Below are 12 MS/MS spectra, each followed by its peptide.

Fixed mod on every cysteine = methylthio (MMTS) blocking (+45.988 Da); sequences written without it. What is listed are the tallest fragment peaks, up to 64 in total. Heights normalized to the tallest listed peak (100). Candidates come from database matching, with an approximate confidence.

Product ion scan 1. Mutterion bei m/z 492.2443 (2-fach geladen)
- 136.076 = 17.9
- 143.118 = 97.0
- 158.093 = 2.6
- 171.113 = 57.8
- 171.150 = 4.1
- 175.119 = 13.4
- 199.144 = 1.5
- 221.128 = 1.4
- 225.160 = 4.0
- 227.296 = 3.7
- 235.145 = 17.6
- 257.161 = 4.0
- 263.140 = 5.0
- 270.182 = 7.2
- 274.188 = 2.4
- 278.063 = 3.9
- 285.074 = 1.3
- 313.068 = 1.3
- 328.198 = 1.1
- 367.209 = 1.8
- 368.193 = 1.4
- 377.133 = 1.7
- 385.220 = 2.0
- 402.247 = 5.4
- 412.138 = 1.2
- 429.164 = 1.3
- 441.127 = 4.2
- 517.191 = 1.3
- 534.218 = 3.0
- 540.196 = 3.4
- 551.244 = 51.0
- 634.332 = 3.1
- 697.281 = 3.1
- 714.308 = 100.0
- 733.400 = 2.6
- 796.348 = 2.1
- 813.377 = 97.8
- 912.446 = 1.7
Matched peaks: 714.308 [y5+]; 813.377 [y6+]; 143.118 [a2+]; 171.113 [b2+]; 551.244 [y4+]; 136.076 [imm. Y]; 235.145 [int VY-CO]; 175.119 [y1+]; 270.182 [b3+]; 402.247 [y3+]; 263.140 [int VY]; 441.127 [int YCQ]; 171.150 [int VV-CO]; 257.161 [y2-NH3+]; 278.063 [int CQ]; 540.196 [int VYCQ]; 697.281 [y5-NH3+]; 534.218 [y4-NH3+]; 158.093 [y1-NH3+]; 274.188 [y2+]; 796.348 [y6-NH3+]; 385.220 [y3-NH3+]; 912.446 [y7+]; 377.133 [int CQV]; 199.144 [int VV]; 285.074 [int YC-CO]; 313.068 [int YC]; 412.138 [int VYC]
Match: AVVYCQVR
Confidence in the match: 0.99
Close rivals: n/a
Explained intensity: 96% | Bonds covered: 7 of 7 | Precursor neutral mass: 982.474 Da

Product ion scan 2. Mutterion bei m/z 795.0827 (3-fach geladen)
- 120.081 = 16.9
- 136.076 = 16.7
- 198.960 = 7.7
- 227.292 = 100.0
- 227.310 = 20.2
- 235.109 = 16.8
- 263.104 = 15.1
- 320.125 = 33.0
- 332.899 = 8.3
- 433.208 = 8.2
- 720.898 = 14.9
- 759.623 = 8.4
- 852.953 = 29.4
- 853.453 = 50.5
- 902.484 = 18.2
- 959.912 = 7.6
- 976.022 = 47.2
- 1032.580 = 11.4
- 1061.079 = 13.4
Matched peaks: 853.453 [y15++ iso1]; 976.022 [y17++]; 320.125 [b3+]; 852.953 [y15++]; 902.484 [y16++]; 120.081 [imm. F]; 235.109 [a2+]; 136.076 [imm. Y]; 263.104 [b2+]; 720.898 [y13++]; 1061.079 [y19++]; 433.208 [b4+]
Match: DFGLFVTYPLRPEDSLSSIAR
Confidence in the match: 0.90
Close rivals: n/a
Explained intensity: 63% | Bonds covered: 6 of 20 | Precursor neutral mass: 2382.226 Da

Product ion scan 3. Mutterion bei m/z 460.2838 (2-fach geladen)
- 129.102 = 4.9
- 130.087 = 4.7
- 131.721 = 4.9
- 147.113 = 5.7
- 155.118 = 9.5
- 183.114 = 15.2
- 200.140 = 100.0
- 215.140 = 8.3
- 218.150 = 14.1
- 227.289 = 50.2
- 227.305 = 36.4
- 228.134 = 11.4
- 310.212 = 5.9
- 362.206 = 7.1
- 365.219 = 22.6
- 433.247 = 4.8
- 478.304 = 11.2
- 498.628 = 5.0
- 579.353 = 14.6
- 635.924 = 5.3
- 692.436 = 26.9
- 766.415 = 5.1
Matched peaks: 200.140 [a2+]; 692.436 [y6+]; 365.219 [y3+]; 579.353 [y5+]; 218.150 [y2+]; 228.134 [b2+]; 478.304 [y4+]; 215.140 [int LT]; 362.206 [int TIF]; 147.113 [y1+]; 129.102 [y1-H2O+]; 433.247 [int TIFA]; 130.087 [y1-NH3+]
Match: NILTIFAK
Confidence in the match: 0.99
Close rivals: n/a
Explained intensity: 63% | Bonds covered: 6 of 7 | Precursor neutral mass: 918.553 Da

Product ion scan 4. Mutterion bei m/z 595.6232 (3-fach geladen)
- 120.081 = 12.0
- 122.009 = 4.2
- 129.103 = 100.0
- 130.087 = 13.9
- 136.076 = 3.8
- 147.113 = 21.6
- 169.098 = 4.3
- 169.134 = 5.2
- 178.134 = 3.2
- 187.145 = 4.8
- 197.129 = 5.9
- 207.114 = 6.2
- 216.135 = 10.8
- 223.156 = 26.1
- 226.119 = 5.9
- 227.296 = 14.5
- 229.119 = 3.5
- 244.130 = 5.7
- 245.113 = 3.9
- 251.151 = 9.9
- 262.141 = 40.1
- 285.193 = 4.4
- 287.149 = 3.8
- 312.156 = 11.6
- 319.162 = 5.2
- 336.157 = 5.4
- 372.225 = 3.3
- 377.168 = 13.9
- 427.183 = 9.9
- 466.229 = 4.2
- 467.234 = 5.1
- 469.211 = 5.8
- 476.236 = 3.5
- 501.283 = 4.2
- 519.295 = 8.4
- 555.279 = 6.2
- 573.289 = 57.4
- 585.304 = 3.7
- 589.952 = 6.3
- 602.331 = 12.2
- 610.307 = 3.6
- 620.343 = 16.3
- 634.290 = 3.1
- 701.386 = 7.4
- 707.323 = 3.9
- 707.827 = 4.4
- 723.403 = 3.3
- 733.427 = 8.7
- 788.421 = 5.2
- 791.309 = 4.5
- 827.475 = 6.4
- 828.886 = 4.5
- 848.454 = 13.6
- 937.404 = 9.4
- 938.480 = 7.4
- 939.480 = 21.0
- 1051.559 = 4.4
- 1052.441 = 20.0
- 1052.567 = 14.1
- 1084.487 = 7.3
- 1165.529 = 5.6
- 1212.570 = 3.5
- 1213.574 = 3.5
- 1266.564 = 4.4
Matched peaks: 129.103 [y1-H2O+]; 573.289 [y5+]; 262.141 [y2+]; 147.113 [y1+]; 1052.441 [y9+]; 620.343 [b6+]; 130.087 [y1-NH3+]; 377.168 [y3+]; 848.454 [b8+]; 602.331 [b6-H2O+]; 120.081 [imm. F]; 312.156 [int PVD]; 216.135 [int SK]; 427.183 [int PVDD]; 733.427 [b7+]; 519.295 [b5+]; 701.386 [y6+]; 1084.487 [b10+]; 589.952 [precursor-NH3+++]; 555.279 [y5-H2O+]; 197.129 [int PV]; 469.211 [y8++]; 244.130 [y2-H2O+]; 1165.529 [y10+]; 336.157 [int SFT]; 788.421 [y7+]; 169.134 [int PV-CO]; 828.886 [y15++]; 1266.564 [y11+]; 707.827 [y12++ iso1]; 285.193 [b3+]; 169.098 [b2-NH3+]; 501.283 [b5-H2O+]; 707.323 [y12++]; 245.113 [y2-NH3+]; 287.149 [y5++]; 229.119 [int ID]; 1212.570 [b11+]; 1213.574 [b11+ iso1]; 476.236 [y4+]; 372.225 [b4+]
Match: KGVSFTIDCSKPVDDK
Confidence in the match: 0.99
Close rivals: n/a
Explained intensity: 74% | Bonds covered: 14 of 15 | Precursor neutral mass: 1783.848 Da

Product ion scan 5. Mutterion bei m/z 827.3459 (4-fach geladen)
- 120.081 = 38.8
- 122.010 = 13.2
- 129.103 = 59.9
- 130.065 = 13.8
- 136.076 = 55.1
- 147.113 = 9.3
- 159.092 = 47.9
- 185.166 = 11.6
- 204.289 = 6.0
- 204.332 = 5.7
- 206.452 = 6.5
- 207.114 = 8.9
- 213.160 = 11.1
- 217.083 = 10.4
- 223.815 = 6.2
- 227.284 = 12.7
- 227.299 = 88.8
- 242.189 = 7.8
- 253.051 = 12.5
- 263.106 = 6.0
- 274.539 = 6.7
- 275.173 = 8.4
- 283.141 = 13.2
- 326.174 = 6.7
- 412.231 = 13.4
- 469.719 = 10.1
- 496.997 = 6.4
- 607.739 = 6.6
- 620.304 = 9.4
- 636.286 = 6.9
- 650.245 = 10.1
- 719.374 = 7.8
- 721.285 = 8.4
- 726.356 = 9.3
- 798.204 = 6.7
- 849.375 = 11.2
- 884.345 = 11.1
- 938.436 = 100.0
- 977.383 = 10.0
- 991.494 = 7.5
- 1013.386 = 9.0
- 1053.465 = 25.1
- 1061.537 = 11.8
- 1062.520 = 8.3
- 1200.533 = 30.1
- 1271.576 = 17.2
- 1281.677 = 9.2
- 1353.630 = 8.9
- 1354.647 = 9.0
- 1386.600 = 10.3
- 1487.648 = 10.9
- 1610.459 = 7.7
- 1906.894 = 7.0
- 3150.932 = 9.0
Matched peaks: 938.436 [y8+]; 129.103 [y1-H2O+]; 136.076 [imm. Y]; 159.092 [imm. W]; 120.081 [imm. F]; 1200.533 [y10+]; 1053.465 [y9+]; 1271.576 [y11+]; 412.231 [y3+]; 283.141 [int PGQ]; 1061.537 [b10+]; 185.166 [a2+]; 884.345 [y15++]; 213.160 [b2+]; 1487.648 [y13+]; 217.083 [int TD]; 1386.600 [y12+]; 469.719 [y8++]; 650.245 [int PGQCFA]; 977.383 [y16++]; 147.113 [y1+]; 726.356 [y6+]; 1353.630 [b12+]; 275.173 [y2+]; 242.189 [int LK]; 636.286 [y11++]
Match: VLKPGQCFAAYEWCMTDAFDPDNAEHQK
Confidence in the match: 0.90
Close rivals: n/a
Explained intensity: 64% | Bonds covered: 14 of 27 | Precursor neutral mass: 3305.354 Da

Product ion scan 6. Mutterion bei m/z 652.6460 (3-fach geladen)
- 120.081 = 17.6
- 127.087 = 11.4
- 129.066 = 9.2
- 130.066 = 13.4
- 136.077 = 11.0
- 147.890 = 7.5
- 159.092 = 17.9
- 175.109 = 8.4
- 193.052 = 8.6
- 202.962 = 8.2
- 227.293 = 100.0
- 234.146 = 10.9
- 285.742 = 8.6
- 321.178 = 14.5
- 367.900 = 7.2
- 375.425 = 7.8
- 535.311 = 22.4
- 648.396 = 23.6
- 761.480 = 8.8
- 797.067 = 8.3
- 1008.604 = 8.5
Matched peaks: 648.396 [y6+]; 535.311 [y5+]; 159.092 [imm. W]; 321.178 [y3+]; 136.077 [imm. Y]; 234.146 [y2+]; 761.480 [y7+]; 175.109 [a2+]
Match: TTGPPYCWNELITLSSK
Confidence in the match: 0.90
Close rivals: n/a
Explained intensity: 35% | Bonds covered: 5 of 16 | Precursor neutral mass: 1954.916 Da

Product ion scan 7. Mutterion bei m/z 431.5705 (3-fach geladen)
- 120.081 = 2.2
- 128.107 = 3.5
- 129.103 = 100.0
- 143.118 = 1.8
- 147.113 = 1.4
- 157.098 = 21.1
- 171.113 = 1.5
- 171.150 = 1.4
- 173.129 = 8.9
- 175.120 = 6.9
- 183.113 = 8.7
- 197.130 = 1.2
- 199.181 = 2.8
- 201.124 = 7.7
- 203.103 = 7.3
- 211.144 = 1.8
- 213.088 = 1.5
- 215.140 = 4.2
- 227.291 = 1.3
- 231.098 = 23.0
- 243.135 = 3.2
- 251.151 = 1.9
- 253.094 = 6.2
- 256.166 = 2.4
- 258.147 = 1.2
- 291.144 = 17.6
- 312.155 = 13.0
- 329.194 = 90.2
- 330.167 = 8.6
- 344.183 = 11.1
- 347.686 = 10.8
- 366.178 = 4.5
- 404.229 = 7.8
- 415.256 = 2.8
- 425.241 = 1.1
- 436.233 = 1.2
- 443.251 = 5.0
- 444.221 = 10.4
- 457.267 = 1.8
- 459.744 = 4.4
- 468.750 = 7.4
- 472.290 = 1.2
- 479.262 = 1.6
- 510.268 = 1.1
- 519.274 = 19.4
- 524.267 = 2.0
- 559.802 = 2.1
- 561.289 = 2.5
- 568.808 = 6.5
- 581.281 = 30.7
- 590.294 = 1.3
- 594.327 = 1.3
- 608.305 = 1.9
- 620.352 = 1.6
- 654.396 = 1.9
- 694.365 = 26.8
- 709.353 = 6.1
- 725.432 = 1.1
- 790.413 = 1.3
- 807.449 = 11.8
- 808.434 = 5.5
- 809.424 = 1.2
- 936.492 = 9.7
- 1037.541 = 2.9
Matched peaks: 129.103 [a2+]; 329.194 [y3+]; 581.281 [y5+]; 694.365 [y6+]; 231.098 [int TE]; 157.098 [b2+]; 519.274 [y9++]; 291.144 [y5++]; 312.155 [int VTE-H2O]; 807.449 [y7+]; 344.183 [int TEI]; 347.686 [y6++]; 444.221 [y4+]; 936.492 [y8+]; 173.129 [int VT-CO]; 183.113 [int VT-H2O]; 330.167 [int VTE]; 404.229 [y7++]; 201.124 [int VT]; 468.750 [y8++]; 203.103 [int TE-CO]; 175.120 [y1+]; 568.808 [y10++]; 253.094 [int HD]; 443.251 [int VTEI]; 366.178 [int IHD]; 459.744 [y8-H2O++]; 215.140 [int EI-CO]; 243.135 [int EI]; 1037.541 [y9+]; 256.166 [b3+]; 559.802 [b11++]; 251.151 [int IH]; 457.267 [int TEII]; 479.262 [int IIHD]; 213.088 [int DP]; 510.268 [y9-H2O++]
Match: GVVTEIIHDPGR
Confidence in the match: 0.99
Close rivals: n/a
Explained intensity: 90% | Bonds covered: 9 of 11 | Precursor neutral mass: 1291.690 Da

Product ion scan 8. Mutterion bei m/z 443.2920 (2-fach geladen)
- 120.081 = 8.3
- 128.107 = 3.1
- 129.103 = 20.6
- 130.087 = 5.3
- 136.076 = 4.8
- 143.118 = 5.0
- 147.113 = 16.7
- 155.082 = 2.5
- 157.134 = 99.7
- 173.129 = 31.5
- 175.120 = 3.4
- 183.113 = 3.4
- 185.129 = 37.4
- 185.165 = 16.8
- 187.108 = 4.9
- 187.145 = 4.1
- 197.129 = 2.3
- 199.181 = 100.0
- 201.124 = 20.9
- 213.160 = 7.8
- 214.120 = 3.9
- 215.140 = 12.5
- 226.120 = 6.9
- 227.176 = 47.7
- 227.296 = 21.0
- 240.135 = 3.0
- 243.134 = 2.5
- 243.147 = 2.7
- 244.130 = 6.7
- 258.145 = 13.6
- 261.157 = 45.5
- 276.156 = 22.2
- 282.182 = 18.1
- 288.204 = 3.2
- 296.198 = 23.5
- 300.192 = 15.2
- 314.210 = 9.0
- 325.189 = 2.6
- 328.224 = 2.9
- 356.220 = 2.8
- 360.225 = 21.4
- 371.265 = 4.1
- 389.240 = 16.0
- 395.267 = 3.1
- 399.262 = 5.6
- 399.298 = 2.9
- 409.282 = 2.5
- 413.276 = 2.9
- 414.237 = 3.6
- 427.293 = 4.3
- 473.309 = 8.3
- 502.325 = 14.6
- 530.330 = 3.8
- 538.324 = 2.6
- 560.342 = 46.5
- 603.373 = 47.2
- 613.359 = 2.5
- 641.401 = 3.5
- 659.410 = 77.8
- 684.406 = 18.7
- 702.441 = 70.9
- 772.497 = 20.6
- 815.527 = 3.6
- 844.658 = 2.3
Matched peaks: 199.181 [a2+]; 659.410 [y6+]; 227.176 [b2+]; 560.342 [y5+]; 261.157 [y2+]; 360.225 [y3+]; 772.497 [y7+]; 129.103 [y1-H2O+]; 282.182 [int LVS-H2O]; 147.113 [y1+]; 300.192 [int LVS]; 473.309 [y4+]; 244.130 [y2-NH3+]; 399.262 [int VSLV]; 130.087 [y1-NH3+]; 414.237 [int SLVN]; 641.401 [y6-H2O+]; 395.267 [b4-H2O+]; 413.276 [b4+]; 243.147 [y2-H2O+]
Match: LLVSLVNK
Confidence in the match: 0.99
Close rivals: n/a
Explained intensity: 45% | Bonds covered: 7 of 7 | Precursor neutral mass: 884.569 Da

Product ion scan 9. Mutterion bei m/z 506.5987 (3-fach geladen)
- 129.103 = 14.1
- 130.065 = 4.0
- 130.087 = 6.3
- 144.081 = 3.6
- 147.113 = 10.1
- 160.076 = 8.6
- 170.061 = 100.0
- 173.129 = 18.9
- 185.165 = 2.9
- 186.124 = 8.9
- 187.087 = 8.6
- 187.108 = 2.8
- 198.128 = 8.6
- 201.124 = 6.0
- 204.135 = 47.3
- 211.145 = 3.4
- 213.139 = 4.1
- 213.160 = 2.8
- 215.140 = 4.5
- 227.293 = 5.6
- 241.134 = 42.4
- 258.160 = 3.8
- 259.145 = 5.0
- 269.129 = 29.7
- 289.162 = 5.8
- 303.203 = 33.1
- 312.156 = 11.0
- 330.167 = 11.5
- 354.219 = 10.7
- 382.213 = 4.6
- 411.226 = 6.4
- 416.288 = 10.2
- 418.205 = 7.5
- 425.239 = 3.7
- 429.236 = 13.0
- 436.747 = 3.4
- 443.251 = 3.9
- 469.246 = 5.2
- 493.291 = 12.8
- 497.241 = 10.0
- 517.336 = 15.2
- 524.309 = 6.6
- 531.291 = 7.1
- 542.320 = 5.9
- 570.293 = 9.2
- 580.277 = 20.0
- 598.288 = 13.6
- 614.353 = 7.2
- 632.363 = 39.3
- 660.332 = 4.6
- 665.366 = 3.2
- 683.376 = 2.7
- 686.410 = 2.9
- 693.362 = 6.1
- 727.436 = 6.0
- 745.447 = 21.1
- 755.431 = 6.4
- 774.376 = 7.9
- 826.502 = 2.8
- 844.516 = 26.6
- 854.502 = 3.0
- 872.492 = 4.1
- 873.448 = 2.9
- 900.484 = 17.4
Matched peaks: 173.129 [a2+]; 774.376 [y6+]; 418.205 [y3+]; 531.291 [y4+]; 201.124 [b2+]; 289.162 [y2+]; 660.332 [y5+]; 873.448 [y7+]
Match: SILTTEVNELENR
Confidence in the match: 0.90
Close rivals: n/a
Explained intensity: 8% | Bonds covered: 7 of 12 | Precursor neutral mass: 1516.774 Da

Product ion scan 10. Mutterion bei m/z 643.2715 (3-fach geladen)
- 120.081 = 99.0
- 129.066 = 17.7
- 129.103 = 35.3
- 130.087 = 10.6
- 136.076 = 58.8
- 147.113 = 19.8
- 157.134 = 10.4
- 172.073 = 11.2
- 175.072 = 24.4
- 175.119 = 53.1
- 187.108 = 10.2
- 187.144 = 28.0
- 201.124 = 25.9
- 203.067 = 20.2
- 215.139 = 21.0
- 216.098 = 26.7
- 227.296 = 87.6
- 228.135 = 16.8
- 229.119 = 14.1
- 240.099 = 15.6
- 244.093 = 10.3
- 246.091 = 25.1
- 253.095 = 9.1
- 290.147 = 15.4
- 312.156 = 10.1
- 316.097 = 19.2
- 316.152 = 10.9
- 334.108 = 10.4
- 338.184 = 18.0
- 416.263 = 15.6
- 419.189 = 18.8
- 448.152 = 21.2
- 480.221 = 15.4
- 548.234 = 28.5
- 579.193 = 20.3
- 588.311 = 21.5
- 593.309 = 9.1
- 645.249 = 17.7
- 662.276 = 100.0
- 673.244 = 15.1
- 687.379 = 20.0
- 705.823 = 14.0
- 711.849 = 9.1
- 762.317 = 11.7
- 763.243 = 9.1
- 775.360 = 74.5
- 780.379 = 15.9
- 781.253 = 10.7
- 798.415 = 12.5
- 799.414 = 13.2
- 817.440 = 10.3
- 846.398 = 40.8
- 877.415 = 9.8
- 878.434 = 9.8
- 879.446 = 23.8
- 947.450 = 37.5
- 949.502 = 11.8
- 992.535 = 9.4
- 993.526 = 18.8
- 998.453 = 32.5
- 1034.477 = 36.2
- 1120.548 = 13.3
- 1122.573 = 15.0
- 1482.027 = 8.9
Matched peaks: 662.276 [y5+]; 775.360 [y6+]; 175.119 [y1+]; 846.398 [y7+]; 947.450 [y8+]; 1034.477 [y9+]; 548.234 [y4+]; 175.072 [a2+]; 448.152 [b4+]; 579.193 [b5+]; 203.067 [b2+]; 316.097 [b3-H2O+]; 419.189 [y3+]; 645.249 [y5-NH3+]; 290.147 [y2+]; 316.152 [int SDL]; 781.253 [b7+]; 334.108 [b3+]; 763.243 [b7-H2O+]
Match: DSMNMSDLSTALNEEDR
Confidence in the match: 0.99
Close rivals: n/a
Explained intensity: 38% | Bonds covered: 14 of 16 | Precursor neutral mass: 1926.793 Da

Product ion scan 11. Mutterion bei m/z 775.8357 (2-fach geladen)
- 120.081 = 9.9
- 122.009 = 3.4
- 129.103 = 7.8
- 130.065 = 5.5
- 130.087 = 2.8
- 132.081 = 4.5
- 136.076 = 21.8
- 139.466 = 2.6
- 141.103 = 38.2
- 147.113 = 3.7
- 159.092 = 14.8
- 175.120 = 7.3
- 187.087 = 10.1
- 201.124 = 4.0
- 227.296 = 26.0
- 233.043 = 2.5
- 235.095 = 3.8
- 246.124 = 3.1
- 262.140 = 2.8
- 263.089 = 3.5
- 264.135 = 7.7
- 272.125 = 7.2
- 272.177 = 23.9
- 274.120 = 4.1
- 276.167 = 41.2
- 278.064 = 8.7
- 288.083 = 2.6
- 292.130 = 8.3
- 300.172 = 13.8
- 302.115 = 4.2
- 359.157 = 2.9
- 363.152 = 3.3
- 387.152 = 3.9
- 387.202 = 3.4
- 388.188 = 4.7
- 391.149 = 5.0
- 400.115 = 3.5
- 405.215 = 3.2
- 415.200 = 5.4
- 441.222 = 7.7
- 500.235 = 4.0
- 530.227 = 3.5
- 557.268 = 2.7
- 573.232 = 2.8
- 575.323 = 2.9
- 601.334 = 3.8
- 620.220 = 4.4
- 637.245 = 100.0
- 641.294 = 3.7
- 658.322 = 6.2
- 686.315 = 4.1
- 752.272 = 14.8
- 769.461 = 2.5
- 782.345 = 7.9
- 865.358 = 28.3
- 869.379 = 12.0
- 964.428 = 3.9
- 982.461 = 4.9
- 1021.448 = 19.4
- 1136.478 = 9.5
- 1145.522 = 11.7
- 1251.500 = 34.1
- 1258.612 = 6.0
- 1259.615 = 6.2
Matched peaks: 637.245 [y5+]; 276.167 [y2+]; 1251.500 [y11+]; 865.358 [y7+]; 272.177 [a2+]; 1021.448 [y9+]; 752.272 [y6+]; 159.092 [imm. W]; 300.172 [b2+]; 1136.478 [y10+]; 175.120 [y1+]; 272.125 [int DGV]; 658.322 [a6+]; 415.200 [b3+]; 620.220 [y5-NH3+]; 302.115 [int WD]; 274.120 [int WD-CO]; 686.315 [b6+]; 964.428 [y8+]; 387.152 [int DDGV]; 530.227 [b4+]; 387.202 [a3+]; 288.083 [int DDG]
Match: LWDDGVIDPCDTR
Confidence in the match: 0.99
Close rivals: n/a
Explained intensity: 56% | Bonds covered: 9 of 12 | Precursor neutral mass: 1549.657 Da

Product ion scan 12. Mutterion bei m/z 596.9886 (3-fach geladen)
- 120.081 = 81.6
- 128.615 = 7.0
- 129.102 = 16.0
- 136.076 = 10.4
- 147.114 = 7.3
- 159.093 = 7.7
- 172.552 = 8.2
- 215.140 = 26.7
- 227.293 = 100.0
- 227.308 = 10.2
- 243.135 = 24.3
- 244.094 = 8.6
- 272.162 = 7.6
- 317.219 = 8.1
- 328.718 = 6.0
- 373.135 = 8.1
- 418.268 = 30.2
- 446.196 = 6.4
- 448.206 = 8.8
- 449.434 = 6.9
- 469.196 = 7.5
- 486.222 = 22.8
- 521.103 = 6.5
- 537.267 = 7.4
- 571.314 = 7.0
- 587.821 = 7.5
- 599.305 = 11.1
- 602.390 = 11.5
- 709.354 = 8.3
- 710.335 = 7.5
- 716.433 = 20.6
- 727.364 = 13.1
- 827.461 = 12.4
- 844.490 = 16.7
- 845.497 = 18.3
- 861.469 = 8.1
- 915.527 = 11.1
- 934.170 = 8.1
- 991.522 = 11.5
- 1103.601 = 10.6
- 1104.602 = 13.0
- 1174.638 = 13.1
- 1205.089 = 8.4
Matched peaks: 120.081 [imm. F]; 418.268 [y4+]; 215.140 [int IT]; 243.135 [int EL]; 486.222 [b4+]; 716.433 [y7+]; 844.490 [y8+]; 129.102 [y1-H2O+]; 727.364 [b6+]; 827.461 [y8-NH3+]; 602.390 [y6+]; 915.527 [y9+]; 599.305 [b5+]; 244.094 [b2+]; 709.354 [b6-H2O+]; 373.135 [b3+]; 317.219 [y3+]; 272.162 [int ITG]; 710.335 [b6-NH3+]; 469.196 [b4-NH3+]; 147.114 [y1+]; 571.314 [a5+]
Match: QDELLQFAQNAITGLK
Confidence in the match: 0.99
Close rivals: n/a
Explained intensity: 56% | Bonds covered: 12 of 15 | Precursor neutral mass: 1787.944 Da

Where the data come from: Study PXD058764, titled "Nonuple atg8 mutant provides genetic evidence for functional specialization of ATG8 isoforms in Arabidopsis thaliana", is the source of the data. Derived from Arabidopsis thaliana. The study tests whether the nine ATG8 isoforms of Arabidopsis thaliana have specialised functions, using a nonuple atg8 mutant complemented with single isoforms. Proximity labelling proteomics (TurboID fused to ATG8A or ATG8H, with TurboID alone as control) in seedlings under nitrogen starvation or control medium identifies isoform-specific interactors. The sample: strain: Col-0; material: seedlings, 7-day-old; extract: streptavidin pull-down of biotinylated proteins, on-bead trypsin digest. The peptides come from proteins digested with trypsin. Measured on Orbitrap Exploris 480 (HCD).